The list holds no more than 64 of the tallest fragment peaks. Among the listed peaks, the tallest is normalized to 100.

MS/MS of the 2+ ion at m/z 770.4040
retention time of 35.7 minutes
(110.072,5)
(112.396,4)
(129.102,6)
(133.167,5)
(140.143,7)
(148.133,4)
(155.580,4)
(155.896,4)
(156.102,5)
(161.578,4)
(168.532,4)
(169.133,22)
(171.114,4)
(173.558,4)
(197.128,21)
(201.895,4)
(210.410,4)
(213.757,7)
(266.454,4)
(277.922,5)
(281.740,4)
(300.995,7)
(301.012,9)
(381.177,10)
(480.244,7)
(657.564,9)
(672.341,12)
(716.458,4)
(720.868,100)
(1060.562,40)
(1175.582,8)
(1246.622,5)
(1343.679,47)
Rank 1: VPPADPTK[Lactyl]EISGTR
How sure: 35%
Other possibilities: none of these, probability 65%
Annotated peaks:
m/z 720.868: y13++
m/z 1343.679: y12
m/z 1060.562: y9
m/z 169.133: a2
m/z 197.128: b2
m/z 672.341: y12++
m/z 381.177: PPAD internal
m/z 1175.582: y10
m/z 480.244: b5
m/z 1246.622: y11

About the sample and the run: Derived from Frankliniella sp. BIOUG14947-G11. Sample conditions: material: whole insect; extract: anti-lactyllysine immunoaffinity enrichment. Enzyme used for proteolysis: trypsin. How were the spectra acquired? On Q Exactive HF, using HCD.